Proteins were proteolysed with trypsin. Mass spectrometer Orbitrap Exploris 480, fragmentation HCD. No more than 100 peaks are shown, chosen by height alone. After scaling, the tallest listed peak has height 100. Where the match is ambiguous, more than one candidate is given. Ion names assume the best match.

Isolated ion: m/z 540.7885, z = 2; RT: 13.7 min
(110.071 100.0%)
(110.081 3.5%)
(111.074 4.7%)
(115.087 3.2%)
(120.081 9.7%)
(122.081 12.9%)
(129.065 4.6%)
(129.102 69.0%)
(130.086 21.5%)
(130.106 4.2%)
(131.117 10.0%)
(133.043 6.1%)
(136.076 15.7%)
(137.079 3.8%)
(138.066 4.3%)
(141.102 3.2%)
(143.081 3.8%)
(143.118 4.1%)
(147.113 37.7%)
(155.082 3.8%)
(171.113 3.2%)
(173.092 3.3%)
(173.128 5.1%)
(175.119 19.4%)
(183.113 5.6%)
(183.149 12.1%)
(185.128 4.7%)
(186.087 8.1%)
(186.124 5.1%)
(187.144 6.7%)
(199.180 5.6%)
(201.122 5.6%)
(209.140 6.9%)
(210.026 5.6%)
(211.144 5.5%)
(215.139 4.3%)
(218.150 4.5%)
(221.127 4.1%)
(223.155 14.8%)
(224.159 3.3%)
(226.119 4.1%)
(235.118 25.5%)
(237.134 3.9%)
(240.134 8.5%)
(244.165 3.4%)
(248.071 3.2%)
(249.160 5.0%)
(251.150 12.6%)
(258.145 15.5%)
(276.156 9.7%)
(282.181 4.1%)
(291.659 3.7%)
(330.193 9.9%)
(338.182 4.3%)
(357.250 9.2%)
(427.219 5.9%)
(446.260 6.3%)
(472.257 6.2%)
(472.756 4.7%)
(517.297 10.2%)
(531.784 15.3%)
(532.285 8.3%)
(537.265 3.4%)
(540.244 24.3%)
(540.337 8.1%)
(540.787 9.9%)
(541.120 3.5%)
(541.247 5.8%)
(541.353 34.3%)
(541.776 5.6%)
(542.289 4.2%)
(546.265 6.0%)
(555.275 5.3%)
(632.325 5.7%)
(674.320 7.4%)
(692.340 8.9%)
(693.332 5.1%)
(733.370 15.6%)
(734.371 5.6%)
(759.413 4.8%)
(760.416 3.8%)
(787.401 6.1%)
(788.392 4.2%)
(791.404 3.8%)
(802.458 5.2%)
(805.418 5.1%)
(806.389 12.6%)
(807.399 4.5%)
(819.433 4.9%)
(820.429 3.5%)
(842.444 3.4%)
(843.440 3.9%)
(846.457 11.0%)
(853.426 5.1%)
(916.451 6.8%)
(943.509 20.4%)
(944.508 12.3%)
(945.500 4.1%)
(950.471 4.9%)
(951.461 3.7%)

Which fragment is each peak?
110.071 imm. H, 111.074 imm. H+i, 129.065 int(AG), 129.102 y1-H2O, 130.086 y1-NH3, 130.106 y1-H2O+i, 143.118 int(GI-CO), 147.113 y1, 171.113 int(GI), 183.149 int(PL-CO), 187.144 int(LT-CO), 211.144 int(PL), 215.139 int(LT), 235.118 b2, 258.145 y2-H2O, 276.156 y2, 330.193 b3-H2O, 427.219 int(PLTD), 446.260 y4, 472.257 y9(2+), 472.756 y9(2+)+i, 517.297 y5, 531.784 precursor-H2O(2+), 532.285 precursor-H2O(2+)+i, 540.787 precursor(2+), 546.265 b5-H2O, 555.275 int(PLTDAG), 632.325 y6, 674.320 b7-H2O, 692.340 b7, 733.370 y7, 734.371 y7+i, 787.401 b8-H2O, 805.418 b8, 846.457 y8, 916.451 b9-H2O, 943.509 y9, 944.508 y9+i

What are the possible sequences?
HPLTDAGIEK [99%]

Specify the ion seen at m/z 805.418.
The identity of the m/z 805.418 peak is b8: the first 8 residues (HPLTDAGI), charge 1+.

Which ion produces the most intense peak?
The ion at m/z 110.071 is imm. H, corresponding to the immonium ion of histidine.

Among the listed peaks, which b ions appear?
b2, b7 and b8.